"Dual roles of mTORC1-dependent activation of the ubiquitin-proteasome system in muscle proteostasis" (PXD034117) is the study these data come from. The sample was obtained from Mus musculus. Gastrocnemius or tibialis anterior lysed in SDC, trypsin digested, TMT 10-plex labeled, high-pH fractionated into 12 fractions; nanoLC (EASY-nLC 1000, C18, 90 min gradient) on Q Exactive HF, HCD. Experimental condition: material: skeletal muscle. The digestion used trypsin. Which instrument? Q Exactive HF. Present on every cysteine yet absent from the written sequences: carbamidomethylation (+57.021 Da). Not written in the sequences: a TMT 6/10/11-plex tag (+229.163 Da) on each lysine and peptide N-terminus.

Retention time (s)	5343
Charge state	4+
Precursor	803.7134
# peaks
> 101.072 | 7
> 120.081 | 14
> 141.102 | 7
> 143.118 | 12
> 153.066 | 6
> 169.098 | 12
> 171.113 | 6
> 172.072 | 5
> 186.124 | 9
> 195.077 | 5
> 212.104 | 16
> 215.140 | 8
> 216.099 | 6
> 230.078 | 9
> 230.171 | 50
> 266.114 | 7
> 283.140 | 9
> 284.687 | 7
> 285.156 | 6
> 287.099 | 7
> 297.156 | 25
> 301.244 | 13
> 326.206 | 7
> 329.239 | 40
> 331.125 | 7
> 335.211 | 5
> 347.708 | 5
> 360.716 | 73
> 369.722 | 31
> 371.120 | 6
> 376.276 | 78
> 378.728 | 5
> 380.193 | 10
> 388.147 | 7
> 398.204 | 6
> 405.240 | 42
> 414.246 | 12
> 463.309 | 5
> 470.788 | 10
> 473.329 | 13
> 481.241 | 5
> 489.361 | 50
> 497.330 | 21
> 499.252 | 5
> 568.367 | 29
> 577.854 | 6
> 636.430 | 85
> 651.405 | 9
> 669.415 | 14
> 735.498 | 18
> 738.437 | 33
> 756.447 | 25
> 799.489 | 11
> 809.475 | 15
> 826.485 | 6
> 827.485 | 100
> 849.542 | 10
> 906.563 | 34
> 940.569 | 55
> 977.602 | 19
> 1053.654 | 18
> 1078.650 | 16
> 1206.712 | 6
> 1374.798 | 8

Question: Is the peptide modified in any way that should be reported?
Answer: Modifications to report: none.

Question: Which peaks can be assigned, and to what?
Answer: 101.072 -> imm. Q, 120.081 -> imm. F, 141.102 -> int PA-CO, 143.118 -> int GI-CO, 169.098 -> int PA, 171.113 -> int GI, 172.072 -> int GN, 212.104 -> int NP, 215.140 -> int IT, 216.099 -> int TN, 230.078 -> int ND, 230.171 -> tag ion, 283.140 -> int NPA, 285.156 -> int GIN, 287.099 -> int NDG, 297.156 -> int PAQ, 301.244 -> a(1), 329.239 -> b(1), 331.125 -> int TND, 376.276 -> y(1), 388.147 -> int TNDG, 398.204 -> int PAQT, 489.361 -> y(2), 497.330 -> b(3), 499.252 -> int PAATSA, 568.367 -> b(4), 636.430 -> y(3), 651.405 -> b(5)-H2O, 669.415 -> b(5), 735.498 -> y(4), 738.437 -> b(6)-H2O, 756.447 -> b(6), 799.489 -> a(7), 809.475 -> b(7)-H2O, 827.485 -> b(7), 849.542 -> y(5), 906.563 -> y(6), 940.569 -> b(8), 977.602 -> y(7), 1053.654 -> b(9), 1078.650 -> y(8), 1206.712 -> y(9), 1374.798 -> y(11)

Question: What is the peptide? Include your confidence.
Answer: VPAATSAIITNDGIGINPAQTAGNVFLK 0.99

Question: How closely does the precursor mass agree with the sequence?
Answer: By calculation the m/z is 803.7077, which means an error of +7.1 ppm.

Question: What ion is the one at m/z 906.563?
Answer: The signal at m/z 906.563 is annotated y(6): the last 6 residues (GNVFLK), charge 1+.

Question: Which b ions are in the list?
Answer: b1, b3, b4, b5, b6, b7, b8 and b9.

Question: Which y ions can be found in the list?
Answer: y1, y2, y3, y4, y5, y6, y7, y8, y9 and y11.